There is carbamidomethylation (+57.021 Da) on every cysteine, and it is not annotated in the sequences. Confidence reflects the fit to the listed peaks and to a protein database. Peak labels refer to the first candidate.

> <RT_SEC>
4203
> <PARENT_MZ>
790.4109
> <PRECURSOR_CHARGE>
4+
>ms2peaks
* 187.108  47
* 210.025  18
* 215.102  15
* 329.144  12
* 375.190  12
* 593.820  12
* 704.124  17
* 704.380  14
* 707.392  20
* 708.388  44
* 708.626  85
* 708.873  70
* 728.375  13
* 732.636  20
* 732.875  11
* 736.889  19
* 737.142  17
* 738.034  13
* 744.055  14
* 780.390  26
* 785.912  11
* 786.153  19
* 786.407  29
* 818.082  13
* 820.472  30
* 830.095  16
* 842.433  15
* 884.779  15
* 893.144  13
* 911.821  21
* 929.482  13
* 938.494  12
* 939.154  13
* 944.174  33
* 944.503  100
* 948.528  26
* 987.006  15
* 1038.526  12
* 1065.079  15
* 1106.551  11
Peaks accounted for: y_6 = 707.392 | y_7 = 820.472 | y_8 = 948.528 | y_10++ = 593.820 | y_12++ = 708.873 | y_15++ = 842.433 | y_25+++ = 911.821 | y_26+++ = 944.174 | y_27++++ = 736.889 | b_2 = 215.102 | b_3 = 329.144 | b_19++ = 987.006 | b_22+++ = 780.390 | b_23+++ = 818.082 | b_25+++ = 884.779 | a_2 = 187.108 | prec-H2O++++ = 785.912 | prec-NH3++++ = 786.153 | y_27++++ isotope = 737.142 | prec-NH3++++ isotope = 786.407 | y_26+++ isotope = 944.503
Plausible peptides:
1. DVNPGGK[Label:2H(4)]EETPGQR[Label:13C(6)]PAVTETHQLAELNEK[Label:2H(4)] (prob. 0.90)
Formula: C126[13C]6H206[2H]8N40O49
Monoisotopic mass: 3157.6187 Da
Precursor mass error: -1.3 ppm
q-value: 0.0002
Protein: Serine/arginine repetitive matrix protein 2 (SRRM2, Q9UQ35)
Location: 102-130
Species: Homo sapiens

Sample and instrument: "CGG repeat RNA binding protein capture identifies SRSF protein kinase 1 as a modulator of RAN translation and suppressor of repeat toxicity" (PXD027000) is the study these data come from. Sample from Homo sapiens. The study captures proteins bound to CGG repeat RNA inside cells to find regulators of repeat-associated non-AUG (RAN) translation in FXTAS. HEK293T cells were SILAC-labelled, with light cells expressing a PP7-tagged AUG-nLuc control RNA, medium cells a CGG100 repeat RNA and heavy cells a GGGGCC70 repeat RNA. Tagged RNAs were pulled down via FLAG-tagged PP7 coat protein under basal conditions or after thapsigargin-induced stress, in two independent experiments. Conditions of this sample: strain: HEK293T; material: cells; extract: FLAG pull-down of PP7-tagged RNA. Proteins were digested with trypsin. The measurements used Orbitrap Fusion as the mass spectrometer and HCD for fragmentation.